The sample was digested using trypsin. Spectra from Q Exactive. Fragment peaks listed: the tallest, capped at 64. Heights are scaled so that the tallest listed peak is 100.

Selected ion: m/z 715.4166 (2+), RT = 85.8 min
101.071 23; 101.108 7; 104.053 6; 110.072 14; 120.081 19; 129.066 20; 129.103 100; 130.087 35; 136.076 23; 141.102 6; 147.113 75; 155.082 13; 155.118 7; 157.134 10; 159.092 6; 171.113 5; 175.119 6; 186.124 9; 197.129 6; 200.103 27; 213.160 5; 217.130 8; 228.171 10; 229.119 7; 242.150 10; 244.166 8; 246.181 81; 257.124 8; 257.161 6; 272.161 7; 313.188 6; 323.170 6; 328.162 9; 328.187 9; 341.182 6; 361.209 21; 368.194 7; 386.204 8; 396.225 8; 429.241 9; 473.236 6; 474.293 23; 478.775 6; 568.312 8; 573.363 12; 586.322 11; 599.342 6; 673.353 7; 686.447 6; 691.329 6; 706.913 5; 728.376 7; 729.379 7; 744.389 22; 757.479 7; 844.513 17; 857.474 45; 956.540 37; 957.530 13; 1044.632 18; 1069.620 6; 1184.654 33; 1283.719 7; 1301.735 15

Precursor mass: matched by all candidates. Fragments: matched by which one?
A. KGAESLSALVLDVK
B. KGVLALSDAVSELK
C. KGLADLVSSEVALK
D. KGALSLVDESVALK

A

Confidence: confident
Annotated peaks: 129.10 is y1-H2O; 246.18 is y2; 147.11 is y1; 857.47 is b9; 956.54 is b10; 130.09 is y1-NH3; 1184.65 is b12; 474.29 is y4; 101.07 is int(GA-CO); 744.39 is b8; 361.21 is y3; 129.07 is int(GA); 1044.63 is y10; 844.51 is y8; 1301.74 is y13; 573.36 is y5; 586.32 is b6; 228.17 is y2-H2O; 328.19 is int(VLD); 429.24 is b9(2+); 186.12 is b2; 568.31 is b6-H2O; 386.20 is b4; 272.16 is int(LSA); 673.35 is b7; 757.48 is y7; 101.11 is a1; 1283.72 is b13; 368.19 is b4-H2O; 229.12 is int(LD); 473.24 is b5; 686.45 is y6; 1069.62 is b11; 257.16 is b3; 478.78 is b10(2+); 213.16 is int(LV)